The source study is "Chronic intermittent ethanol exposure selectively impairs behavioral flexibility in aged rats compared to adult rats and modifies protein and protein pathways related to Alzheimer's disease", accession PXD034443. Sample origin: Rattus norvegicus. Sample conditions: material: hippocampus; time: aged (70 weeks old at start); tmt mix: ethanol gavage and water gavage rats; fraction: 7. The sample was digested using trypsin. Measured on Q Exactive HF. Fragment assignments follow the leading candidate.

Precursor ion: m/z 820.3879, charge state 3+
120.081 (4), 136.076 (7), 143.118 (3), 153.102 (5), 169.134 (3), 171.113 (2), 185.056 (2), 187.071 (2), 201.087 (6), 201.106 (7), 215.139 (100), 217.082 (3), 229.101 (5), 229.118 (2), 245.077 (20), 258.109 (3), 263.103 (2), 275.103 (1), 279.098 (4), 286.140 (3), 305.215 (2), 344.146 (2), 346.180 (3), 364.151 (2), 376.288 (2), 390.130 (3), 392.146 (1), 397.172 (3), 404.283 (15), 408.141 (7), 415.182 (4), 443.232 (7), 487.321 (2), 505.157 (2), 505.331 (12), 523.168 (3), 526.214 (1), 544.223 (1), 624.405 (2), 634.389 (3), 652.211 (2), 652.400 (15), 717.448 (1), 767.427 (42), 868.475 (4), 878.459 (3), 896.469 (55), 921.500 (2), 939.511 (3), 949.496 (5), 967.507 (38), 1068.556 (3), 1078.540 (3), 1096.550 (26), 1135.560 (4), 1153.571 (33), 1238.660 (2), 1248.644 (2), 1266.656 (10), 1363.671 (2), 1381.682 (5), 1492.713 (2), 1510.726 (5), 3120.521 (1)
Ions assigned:
215.139 y2
346.180 y3
443.232 y4
404.283 b1
505.331 b2
652.400 b3
767.427 b4
896.469 b5
967.507 b6
1096.550 b7
1153.571 b8
1266.656 b9
1381.682 b10
1510.726 b11
487.321 b2-H2O
634.389 b3-H2O
878.459 b5-H2O
949.496 b6-H2O
1078.540 b7-H2O
1135.560 b8-H2O
1248.644 b9-H2O
1363.671 b10-H2O
1492.713 b11-H2O
376.288 a1
624.405 a3
868.475 a5
939.511 a6
1068.556 a7
1238.660 a9
143.118 GL-CO internal
171.113 GL internal
187.071 EG internal
201.087 EA internal
201.106 PM-CO internal
217.082 DE-CO internal
229.101 PM internal
229.118 LD internal
245.077 DE internal
258.109 AEG internal
263.103 FD internal
279.098 YD internal
286.140 GLD internal
344.146 DEV internal
364.151 TFD internal
390.130 DEY-H2O internal
392.146 FDE internal
408.141 DEY internal
415.182 EGLD internal
523.168 DEYD internal
120.081 imm. F
136.076 imm. Y
305.215 tag ion
Assignment: [TMTpro]-VTFDEAEGLDEYDEVPMPV (99%)
Modifications: a TMTpro tag on the N-terminus; Formula: C103[13C]7H164N20[15N]2O39S; Monoisotopic mass: 2458.1422 Da; Precursor error: -0.1 ppm; Intensity explained: 95%; Bond coverage: 14 of 18; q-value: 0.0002